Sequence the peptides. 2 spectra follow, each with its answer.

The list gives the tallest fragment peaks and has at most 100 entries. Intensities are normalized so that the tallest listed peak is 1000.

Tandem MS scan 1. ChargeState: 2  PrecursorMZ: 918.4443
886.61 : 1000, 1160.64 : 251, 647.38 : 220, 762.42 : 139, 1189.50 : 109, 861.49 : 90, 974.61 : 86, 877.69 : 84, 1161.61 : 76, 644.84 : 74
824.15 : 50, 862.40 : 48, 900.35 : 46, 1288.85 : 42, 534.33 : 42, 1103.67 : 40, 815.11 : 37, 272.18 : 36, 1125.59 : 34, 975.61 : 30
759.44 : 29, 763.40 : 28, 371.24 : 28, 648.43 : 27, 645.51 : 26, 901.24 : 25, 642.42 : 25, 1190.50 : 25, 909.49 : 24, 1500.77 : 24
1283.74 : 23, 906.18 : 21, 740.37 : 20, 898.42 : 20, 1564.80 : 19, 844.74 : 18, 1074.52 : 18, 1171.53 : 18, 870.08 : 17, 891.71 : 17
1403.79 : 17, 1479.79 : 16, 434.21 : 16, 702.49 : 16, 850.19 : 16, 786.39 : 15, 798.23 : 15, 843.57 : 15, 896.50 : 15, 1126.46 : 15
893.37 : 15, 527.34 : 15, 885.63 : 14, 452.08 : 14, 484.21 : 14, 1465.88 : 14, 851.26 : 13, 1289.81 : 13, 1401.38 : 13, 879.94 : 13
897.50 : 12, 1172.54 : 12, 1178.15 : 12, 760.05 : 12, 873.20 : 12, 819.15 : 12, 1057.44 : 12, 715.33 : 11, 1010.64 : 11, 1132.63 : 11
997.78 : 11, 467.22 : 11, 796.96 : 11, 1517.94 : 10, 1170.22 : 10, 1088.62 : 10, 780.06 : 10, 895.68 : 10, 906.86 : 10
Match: (ac)-M(ox)ENDKGELVDLYVPR (99%)
Mods: acetylation on the N-terminus and oxidation on M1
Fragment assignments:
272.18  y2
371.24  y3
534.33  y4
644.84  y11²⁺
647.38  y5
648.43  y5 13C
759.44  y13²⁺
762.42  y6
763.40  y6 13C
815.11  y14-H2O²⁺
824.15  y14²⁺
861.49  y7
909.49  p-H2O²⁺
974.61  y8
975.61  y8 13C
1103.67  y9
1160.64  y10
1189.50  b10
1190.50  b10 13C
1288.85  y11
1289.81  y11 13C
1500.77  y13-NH3

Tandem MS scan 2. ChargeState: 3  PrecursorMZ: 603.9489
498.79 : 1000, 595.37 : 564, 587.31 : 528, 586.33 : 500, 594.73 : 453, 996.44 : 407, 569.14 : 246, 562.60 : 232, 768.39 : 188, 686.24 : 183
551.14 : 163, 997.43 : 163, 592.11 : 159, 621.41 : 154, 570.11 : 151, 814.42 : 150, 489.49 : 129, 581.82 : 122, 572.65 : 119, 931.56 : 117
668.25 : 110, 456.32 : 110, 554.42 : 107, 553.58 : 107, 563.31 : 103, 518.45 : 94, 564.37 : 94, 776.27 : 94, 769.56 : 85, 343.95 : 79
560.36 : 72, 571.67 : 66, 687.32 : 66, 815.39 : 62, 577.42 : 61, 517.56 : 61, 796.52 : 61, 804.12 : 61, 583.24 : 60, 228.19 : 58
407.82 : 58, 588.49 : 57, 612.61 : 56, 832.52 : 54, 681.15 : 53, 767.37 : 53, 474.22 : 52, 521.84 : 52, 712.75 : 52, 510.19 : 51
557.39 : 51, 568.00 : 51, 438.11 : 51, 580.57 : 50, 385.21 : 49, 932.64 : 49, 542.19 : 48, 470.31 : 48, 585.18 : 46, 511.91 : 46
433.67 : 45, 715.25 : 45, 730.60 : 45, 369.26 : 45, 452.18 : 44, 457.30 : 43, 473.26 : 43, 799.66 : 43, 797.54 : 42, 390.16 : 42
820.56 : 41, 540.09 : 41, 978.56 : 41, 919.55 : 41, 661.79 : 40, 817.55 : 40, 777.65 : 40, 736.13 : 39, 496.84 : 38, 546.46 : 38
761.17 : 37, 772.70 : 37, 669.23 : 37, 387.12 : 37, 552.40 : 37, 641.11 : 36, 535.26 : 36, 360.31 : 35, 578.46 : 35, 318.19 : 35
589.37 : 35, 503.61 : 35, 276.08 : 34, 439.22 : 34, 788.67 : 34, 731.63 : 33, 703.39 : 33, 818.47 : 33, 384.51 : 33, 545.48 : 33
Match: EEQTVVQPMSQDYGAK (98%)
Mods: none
Fragment assignments:
387.12  b3
456.32  b8²⁺
498.79  y9²⁺
535.26  y5-H2O
562.60  y10²⁺
587.31  b5
588.49  b5 13C
668.25  b6-H2O
669.23  b6-H2O 13C
686.24  b6
687.32  b6 13C
768.39  y7
769.56  y7 13C
776.27  y14²⁺
814.42  b7
815.39  b7 13C
996.44  y9
997.43  y9 13C

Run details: Cleaved with trypsin. Spectra were acquired by CID fragmentation; the instrument was LTQ Orbitrap Elite. The fragment scans are low resolution (about ±0.5 m/z).